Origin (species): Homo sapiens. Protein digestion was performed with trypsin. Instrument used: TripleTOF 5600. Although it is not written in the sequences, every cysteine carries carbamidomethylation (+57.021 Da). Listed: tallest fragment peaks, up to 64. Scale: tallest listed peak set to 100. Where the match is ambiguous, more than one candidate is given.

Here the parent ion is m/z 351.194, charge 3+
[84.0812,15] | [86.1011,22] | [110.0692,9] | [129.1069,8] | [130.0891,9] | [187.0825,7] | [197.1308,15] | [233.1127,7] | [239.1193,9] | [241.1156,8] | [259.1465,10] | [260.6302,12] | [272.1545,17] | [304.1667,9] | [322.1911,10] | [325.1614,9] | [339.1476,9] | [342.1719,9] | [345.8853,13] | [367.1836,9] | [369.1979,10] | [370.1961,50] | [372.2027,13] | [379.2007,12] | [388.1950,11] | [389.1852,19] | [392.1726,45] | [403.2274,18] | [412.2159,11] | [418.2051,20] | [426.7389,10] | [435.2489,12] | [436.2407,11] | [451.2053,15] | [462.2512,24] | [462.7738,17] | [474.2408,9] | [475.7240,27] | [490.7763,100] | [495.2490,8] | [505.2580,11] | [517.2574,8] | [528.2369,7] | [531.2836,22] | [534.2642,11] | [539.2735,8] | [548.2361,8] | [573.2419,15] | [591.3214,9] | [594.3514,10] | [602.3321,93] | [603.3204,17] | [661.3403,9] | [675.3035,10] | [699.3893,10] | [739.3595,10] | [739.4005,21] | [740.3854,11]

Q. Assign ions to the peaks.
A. 110.0692 (Imm-H), 304.1667 (y2), 370.1961 (y6++), 403.2274 (y3), 426.7389 (y7++), 462.2512 (y8++), 490.7763 (y9++), 531.2836 (y4), 602.3321 (y5)

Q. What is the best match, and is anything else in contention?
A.
1. AGALHAQVER 99%

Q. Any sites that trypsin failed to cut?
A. None.

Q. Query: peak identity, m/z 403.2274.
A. Ion y3 is the peak at m/z 403.2274: the last 3 residues (VER), charge 1+.

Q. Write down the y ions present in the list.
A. y2, y3, y4, y5, y6, y7, y8 and y9.